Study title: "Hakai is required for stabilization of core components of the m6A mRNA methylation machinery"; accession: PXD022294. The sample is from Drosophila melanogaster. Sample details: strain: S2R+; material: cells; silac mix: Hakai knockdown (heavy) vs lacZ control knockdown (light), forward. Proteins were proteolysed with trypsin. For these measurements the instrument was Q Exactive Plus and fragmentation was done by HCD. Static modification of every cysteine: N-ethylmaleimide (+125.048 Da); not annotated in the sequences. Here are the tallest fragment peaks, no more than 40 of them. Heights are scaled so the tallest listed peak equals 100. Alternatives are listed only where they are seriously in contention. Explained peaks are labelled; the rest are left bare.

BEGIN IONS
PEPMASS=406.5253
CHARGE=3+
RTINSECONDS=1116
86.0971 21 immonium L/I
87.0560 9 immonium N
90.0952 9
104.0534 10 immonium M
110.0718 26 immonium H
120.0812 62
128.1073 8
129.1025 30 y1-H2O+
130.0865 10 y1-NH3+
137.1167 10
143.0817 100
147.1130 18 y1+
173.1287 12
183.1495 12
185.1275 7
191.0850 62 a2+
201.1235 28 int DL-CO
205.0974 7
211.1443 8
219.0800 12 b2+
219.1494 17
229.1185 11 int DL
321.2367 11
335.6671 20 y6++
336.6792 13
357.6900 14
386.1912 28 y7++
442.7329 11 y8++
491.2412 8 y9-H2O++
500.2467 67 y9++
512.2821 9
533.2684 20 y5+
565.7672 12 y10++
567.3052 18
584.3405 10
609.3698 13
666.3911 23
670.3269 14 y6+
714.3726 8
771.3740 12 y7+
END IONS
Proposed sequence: SMDLTHGNSQK [near certain]
Modifications: none
Calculated monoisotopic mass: 1216.5506 Da
Precursor error: +2.8 ppm
Share of listed intensity explained: 54%
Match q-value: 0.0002
Source protein: Uncharacterized protein, isoform C (Dmel\CG11883, A8DY95)
Protein's organism: Drosophila melanogaster